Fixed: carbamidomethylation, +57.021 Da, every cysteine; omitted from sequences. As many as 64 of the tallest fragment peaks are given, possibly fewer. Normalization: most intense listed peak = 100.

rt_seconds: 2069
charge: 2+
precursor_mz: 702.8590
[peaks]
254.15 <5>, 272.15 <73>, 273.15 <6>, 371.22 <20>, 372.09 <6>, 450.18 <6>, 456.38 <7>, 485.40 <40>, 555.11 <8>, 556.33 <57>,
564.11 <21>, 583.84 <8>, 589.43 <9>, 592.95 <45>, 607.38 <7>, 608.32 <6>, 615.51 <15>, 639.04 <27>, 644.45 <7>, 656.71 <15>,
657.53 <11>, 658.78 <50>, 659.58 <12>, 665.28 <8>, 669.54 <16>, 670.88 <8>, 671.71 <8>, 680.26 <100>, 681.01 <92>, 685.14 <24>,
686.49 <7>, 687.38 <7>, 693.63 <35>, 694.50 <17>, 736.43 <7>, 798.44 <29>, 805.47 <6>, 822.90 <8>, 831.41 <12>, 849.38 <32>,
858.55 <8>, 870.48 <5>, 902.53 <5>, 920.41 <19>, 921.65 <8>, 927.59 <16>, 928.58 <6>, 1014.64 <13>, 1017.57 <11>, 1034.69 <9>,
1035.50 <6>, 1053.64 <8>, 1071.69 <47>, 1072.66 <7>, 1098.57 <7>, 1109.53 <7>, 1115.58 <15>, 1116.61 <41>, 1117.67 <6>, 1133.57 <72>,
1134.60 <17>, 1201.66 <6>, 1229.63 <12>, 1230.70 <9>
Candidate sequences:
1. GYLGSEEIANVPR (secure)
PTMs: none | Chemical formula: C61H97N17O21 | Error: -0.7 ppm | Matched intensity: 50% | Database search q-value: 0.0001 | Species: Trypanosoma brucei | Residues whose order the peaks leave open: G1-Y2, P12-R13
Labelled peaks:
* 272.15 = y2
* 371.22 = y3
* 485.40 = y4
* 556.33 = y5
* 669.54 = y6
* 798.44 = y7
* 927.59 = y8
* 1014.64 = y9
* 1071.69 = y10
* 592.95 = y11^2
* 607.38 = b6
* 736.43 = b7
* 849.38 = b8
* 920.41 = b9
* 1133.57 = b11
* 254.15 = y2-H2O
* 1053.64 = y10-H2O
* 583.84 = y11-H2O^2
* 831.41 = b8-H2O
* 902.53 = b9-H2O
* 1115.58 = b11-H2O
* 450.18 = a5
* 693.63 = p-H2O^2
* 372.09 = y3 isotope
* 928.58 = y8 isotope
* 1072.66 = y10 isotope
* 1134.60 = b11 isotope

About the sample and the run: Sample origin: Trypanosoma brucei brucei TREU927. Experimental condition: strain: TREU927; material: affinity-purified mitoribosomal small subunit assembly intermediate. Protease used: trypsin. Tandem mass spectra were obtained on LTQ Orbitrap Elite. Expect fragment mass errors of up to 0.5 m/z.